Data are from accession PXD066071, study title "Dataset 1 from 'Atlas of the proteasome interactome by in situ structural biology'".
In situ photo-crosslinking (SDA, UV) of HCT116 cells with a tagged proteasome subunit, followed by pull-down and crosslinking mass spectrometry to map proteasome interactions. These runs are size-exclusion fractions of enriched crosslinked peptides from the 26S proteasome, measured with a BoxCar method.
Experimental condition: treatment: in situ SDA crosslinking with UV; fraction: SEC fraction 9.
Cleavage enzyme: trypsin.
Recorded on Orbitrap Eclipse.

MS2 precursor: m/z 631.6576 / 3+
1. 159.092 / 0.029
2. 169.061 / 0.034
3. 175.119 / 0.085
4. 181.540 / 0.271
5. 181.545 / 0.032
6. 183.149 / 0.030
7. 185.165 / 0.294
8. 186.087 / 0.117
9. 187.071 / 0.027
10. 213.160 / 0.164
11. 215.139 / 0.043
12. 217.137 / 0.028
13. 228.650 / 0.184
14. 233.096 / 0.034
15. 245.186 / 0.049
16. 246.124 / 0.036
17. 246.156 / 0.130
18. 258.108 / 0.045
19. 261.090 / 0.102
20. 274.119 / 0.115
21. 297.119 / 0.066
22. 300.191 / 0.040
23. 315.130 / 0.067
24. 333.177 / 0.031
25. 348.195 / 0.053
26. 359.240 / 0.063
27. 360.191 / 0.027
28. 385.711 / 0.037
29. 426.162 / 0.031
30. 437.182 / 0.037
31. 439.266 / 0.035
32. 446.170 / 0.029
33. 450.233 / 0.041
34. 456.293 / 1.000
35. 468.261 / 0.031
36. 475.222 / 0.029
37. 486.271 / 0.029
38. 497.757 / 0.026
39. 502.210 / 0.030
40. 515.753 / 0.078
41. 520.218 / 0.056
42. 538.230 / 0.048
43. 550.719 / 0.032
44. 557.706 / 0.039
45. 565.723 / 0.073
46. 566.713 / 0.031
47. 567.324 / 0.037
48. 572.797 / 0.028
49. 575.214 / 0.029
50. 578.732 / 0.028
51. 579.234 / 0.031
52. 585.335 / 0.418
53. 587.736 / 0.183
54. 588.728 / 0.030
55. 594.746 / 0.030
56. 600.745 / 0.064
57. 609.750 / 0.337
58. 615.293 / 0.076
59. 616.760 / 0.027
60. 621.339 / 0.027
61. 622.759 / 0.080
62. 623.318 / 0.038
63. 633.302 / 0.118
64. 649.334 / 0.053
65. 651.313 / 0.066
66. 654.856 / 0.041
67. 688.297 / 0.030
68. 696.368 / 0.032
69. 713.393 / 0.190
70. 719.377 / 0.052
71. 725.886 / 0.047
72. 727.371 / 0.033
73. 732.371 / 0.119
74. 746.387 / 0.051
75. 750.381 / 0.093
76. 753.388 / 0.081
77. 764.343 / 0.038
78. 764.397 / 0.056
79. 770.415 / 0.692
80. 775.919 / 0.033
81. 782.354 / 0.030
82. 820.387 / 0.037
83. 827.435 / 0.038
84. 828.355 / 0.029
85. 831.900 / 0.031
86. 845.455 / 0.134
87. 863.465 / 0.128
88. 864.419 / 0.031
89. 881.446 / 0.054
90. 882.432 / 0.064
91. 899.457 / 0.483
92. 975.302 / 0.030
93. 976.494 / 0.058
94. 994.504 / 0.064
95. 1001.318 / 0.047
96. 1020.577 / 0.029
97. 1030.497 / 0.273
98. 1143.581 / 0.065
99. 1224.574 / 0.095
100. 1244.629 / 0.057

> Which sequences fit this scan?
LVSWYTLMEGQEPIAR [99%]

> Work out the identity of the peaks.
175.119 (y1); 246.156 (y2); 359.240 (y3); 456.293 (y4); 228.650 (y4(2+)); 585.335 (y5); 713.393 (y6); 770.415 (y7); 385.711 (y7(2+)); 899.457 (y8); 450.233 (y8(2+)); 1030.497 (y9); 515.753 (y9(2+)); 1143.581 (y10); 1244.629 (y11); 213.160 (b2); 300.191 (b3); 486.271 (b4); 649.334 (b5); 750.381 (b6); 863.465 (b7); 994.504 (b8); 439.266 (y4-17); 567.324 (y5-18); 696.368 (y6-17); 348.195 (y6-18(2+)); 753.388 (y7-17); 881.446 (y8-18); 882.432 (y8-17); 831.900 (y14-18(2+)); 468.261 (b4-18); 732.371 (b6-18); 845.455 (b7-18); 976.494 (b8-18); 185.165 (a2); 621.339 (a5); 169.061 (internal-EG-18); 186.087 (internal-GQ); 187.071 (internal-EG); 215.139 (internal-TL); 233.096 (internal-ME-28); 246.124 (internal-SW-28); 258.108 (internal-QE); 261.090 (internal-ME); 274.119 (internal-SW); 297.119 (internal-EGQ-18); 315.130 (internal-EGQ); 437.182 (internal-SWY); 446.170 (internal-MEGQ); 475.222 (internal-TLME); 538.230 (internal-SWYT); 159.092 (imm W)